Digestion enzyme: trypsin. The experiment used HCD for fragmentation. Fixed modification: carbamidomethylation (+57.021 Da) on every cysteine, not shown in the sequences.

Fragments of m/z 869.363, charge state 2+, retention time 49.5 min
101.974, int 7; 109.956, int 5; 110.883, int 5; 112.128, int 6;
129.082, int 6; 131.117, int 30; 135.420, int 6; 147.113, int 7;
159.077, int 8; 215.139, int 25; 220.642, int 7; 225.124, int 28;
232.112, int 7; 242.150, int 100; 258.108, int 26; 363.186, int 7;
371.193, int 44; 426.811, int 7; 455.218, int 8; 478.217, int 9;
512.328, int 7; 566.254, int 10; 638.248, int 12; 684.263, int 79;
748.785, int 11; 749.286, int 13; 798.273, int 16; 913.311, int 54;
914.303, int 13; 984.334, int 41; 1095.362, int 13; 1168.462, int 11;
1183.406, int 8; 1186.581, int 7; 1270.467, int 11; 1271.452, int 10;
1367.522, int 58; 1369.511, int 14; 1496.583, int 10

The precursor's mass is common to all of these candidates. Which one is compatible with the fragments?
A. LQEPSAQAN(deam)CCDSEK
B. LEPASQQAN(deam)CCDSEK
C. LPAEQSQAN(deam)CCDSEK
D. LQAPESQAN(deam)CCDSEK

LQEPSAQAN(deam)CCDSEK, labeled A. Match counts for b and y ions: 14 for A, 7 for B, 7 for C and 10 for D.

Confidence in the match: 99%
What each peak is: 147.113 y1; 159.077 internal SA; 225.124 b2-NH3; 242.150 b2; 258.108 internal QE; 363.186 y3; 371.193 b3; 478.217 y4; 638.248 y5; 684.263 y12 2+; 748.785 y13 2+; 749.286 y13 2+ isotope; 798.273 y6; 913.311 y7; 984.334 y8; 1095.362 y9-NH3; 1270.467 y11; 1367.522 y12; 1496.583 y13